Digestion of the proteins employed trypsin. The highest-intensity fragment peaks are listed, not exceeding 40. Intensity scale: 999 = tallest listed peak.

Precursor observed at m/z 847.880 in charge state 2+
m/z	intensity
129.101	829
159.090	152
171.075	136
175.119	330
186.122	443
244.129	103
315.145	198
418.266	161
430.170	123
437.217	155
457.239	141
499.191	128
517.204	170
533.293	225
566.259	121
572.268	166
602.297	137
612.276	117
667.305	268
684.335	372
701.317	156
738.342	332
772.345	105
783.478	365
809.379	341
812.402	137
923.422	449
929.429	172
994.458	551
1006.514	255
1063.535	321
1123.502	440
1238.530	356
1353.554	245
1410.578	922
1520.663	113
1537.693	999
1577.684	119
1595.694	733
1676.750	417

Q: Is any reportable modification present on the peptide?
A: None.

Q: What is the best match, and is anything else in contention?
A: VGKGDDEANAATEFDR
Confidence: 90%

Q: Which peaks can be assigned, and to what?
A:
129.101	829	a2
159.090	152	unknown
171.075	136	unknown
175.119	330	y1
186.122	443	GK internal
244.129	103	AAT internal
315.145	198	unknown
418.266	161	unknown
430.170	123	unknown
437.217	155	y3
457.239	141	b5
499.191	128	unknown
517.204	170	unknown
533.293	225	unknown
566.259	121	y4
572.268	166	b6
602.297	137	unknown
612.276	117	unknown
667.305	268	y5
684.335	372	unknown
701.317	156	b7
738.342	332	y6
772.345	105	b8
783.478	365	unknown
809.379	341	y7
812.402	137	unknown
923.422	449	y8
929.429	172	unknown
994.458	551	y9
1006.514	255	unknown
1063.535	321	unknown
1123.502	440	y10
1238.530	356	y11
1353.554	245	y12
1410.578	922	y13
1520.663	113	b15
1537.693	999	unknown
1577.684	119	y15-H2O
1595.694	733	y15
1676.750	417	unknown

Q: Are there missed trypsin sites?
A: Yes, 1: after K3.

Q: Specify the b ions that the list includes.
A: b5, b6, b7, b8 and b15.

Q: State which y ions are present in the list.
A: y1, y3, y4, y5, y6, y7, y8, y9, y10, y11, y12, y13 and y15.

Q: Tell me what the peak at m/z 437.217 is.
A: m/z 437.217 is identified as y3, representing the last 3 residues (FDR), charge 1+.